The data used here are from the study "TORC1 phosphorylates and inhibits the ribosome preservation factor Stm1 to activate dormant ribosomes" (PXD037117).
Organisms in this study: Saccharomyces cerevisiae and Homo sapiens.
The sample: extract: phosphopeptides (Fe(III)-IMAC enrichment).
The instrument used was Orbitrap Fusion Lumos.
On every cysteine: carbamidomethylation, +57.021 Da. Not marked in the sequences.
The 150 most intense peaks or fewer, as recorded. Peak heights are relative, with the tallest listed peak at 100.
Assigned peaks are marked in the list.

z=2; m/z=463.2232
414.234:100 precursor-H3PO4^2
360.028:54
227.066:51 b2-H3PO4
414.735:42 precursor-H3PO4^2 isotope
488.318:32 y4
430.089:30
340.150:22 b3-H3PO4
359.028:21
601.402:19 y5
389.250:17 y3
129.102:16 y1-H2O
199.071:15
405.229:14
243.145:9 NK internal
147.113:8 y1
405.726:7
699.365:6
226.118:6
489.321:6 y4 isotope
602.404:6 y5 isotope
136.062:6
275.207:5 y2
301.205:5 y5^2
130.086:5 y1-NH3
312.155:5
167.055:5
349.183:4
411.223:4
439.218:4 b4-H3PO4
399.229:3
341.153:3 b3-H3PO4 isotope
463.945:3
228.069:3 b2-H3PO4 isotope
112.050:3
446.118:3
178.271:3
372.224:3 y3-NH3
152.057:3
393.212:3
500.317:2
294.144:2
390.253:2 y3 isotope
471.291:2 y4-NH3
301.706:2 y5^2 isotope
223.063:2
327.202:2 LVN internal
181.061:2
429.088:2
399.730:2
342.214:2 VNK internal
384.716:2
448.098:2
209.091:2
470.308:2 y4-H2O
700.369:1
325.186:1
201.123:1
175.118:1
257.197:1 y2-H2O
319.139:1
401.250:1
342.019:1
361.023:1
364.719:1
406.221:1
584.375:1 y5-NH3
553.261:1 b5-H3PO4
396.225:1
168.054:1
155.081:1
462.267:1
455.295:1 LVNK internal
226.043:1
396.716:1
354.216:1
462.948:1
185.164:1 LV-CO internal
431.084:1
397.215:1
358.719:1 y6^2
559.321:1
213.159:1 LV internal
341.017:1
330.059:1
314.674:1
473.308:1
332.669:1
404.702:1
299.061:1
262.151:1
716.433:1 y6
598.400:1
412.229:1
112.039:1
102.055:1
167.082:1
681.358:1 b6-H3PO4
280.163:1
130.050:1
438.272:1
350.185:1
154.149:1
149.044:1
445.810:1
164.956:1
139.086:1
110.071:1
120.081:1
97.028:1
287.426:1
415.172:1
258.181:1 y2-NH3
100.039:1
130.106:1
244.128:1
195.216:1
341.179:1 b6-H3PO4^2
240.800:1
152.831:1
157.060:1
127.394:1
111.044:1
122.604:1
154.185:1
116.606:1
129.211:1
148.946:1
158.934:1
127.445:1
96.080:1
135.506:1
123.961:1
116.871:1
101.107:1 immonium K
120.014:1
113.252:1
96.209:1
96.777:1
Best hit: (+42.01)-S(+79.97)DLVNKK (prob. 99%)
Bonds covered: 6 of 6
Neutral mass: 924.432 Da
Order not fixed by the main ion series: none